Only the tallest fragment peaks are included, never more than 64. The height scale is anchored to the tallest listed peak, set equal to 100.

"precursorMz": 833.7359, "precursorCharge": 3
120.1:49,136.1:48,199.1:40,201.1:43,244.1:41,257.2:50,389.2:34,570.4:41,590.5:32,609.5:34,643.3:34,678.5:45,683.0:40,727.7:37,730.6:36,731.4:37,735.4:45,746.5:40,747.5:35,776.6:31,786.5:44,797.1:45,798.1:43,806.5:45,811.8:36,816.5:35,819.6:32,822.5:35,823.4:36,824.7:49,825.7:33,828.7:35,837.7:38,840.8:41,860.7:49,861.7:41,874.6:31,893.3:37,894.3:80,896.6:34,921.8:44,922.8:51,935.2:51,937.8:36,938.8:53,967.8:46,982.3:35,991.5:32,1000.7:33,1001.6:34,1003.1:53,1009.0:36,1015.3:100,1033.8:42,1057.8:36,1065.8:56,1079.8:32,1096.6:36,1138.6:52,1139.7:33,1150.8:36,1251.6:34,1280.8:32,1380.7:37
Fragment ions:
m/z 120.1: Imm-F
m/z 257.2: b3
m/z 609.5: y5
m/z 746.5: y6
m/z 797.1: y13++
m/z 860.7: y7
m/z 935.2: y15++
m/z 991.5: y8
m/z 1065.8: y17++
m/z 1138.6: y9
m/z 1139.7: y9 M+1
m/z 1251.6: y10
Sequence: AANLNM[+15.9949]FENVQIFMNHFSTVR (prob. 0.99)
Modified residues: oxidation on M6
Molecular formula: C110H167N31O32S2
Mass error: +1.0 ppm
Backbone bonds with an ion: 10 of 20
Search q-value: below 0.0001
Source protein: Guanylate-binding protein, N-terminal domain-containing protein (TGME49_304990, A0A125YQM6)
Residues: 640-660
Neutral mass: 2498.186 Da

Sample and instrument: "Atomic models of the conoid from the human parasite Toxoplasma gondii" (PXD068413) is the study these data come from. Sample: Toxoplasma gondii. Digest: trypsin. Mass spectrometer: Orbitrap Eclipse. Low-resolution MS/MS; allow 0.5 m/z on fragment masses.